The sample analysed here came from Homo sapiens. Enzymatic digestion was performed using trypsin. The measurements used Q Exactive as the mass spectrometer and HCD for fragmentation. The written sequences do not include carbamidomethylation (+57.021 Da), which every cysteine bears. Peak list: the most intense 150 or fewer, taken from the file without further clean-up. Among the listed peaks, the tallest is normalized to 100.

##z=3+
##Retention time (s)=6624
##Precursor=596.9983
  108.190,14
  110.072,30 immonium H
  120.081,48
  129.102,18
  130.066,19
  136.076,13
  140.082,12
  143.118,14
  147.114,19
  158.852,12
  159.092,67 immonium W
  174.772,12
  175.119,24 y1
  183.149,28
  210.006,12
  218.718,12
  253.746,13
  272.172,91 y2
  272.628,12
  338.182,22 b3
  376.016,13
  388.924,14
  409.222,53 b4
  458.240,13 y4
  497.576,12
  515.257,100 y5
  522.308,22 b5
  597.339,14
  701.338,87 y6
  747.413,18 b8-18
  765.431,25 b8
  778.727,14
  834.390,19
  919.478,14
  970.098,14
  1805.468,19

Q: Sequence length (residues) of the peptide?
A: 17 residues long.

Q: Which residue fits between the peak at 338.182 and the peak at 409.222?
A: Observed difference: 71.040. Matching residue: alanine (A). Residue mass: 71.037.

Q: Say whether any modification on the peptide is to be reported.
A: None.

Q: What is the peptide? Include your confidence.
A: SLHALVGSPIIWGGEPR
How sure: secure
Also possible: nothing close

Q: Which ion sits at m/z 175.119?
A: m/z 175.119 is labelled y1, which refers to the last residue (R), charge 1+.

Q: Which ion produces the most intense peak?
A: The identity of the m/z 515.257 peak is y5: the last 5 residues (GGEPR), charge 1+.

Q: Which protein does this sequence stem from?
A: Acyl-coenzyme A thioesterase 1 (ACOT1, Q86TX2), residues 373 to 389 (other genes whose proteins hold it: 1).

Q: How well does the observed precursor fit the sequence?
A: The calculated value is m/z 596.9967, and the resulting error is +2.7 ppm.